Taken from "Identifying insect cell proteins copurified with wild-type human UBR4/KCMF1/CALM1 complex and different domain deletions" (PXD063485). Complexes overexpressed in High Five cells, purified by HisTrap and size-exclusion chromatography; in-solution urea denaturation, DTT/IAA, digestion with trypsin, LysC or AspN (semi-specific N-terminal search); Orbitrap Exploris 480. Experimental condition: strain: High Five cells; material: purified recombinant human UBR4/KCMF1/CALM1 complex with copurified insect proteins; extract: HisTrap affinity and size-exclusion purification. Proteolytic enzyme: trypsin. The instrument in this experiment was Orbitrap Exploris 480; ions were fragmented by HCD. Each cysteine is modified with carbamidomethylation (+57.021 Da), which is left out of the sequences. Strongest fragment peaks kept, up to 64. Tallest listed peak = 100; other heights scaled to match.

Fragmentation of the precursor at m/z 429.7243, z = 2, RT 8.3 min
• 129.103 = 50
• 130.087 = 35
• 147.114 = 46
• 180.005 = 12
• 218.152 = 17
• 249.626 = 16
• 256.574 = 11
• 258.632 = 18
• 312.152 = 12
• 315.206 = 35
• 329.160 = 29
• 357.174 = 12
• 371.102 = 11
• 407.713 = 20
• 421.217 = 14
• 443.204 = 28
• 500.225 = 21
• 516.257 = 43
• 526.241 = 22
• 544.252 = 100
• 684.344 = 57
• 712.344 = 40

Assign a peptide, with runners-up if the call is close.
RGDNTPAK 0.98

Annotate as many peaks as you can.
y1-H2O (129.103); y1-NH3 (130.087); y1 (147.114); y2 (218.152); b6-H2O^2 (312.152); y3 (315.206); b3 (329.160); prec-NH3^2 (421.217); b4 (443.204); a5 (516.257); b5-H2O (526.241); b5 (544.252); y7-H2O (684.344); b7 (712.344)

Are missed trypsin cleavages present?
1: after R1.

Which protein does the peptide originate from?
Uncharacterized protein LOC113496765 (LOC113496765, A0A7E5VU75), residues 857 to 864 (not unique: other genes encoding it, 1).

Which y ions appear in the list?
y1, y2 and y3.

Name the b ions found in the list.
b3, b4, b5 and b7.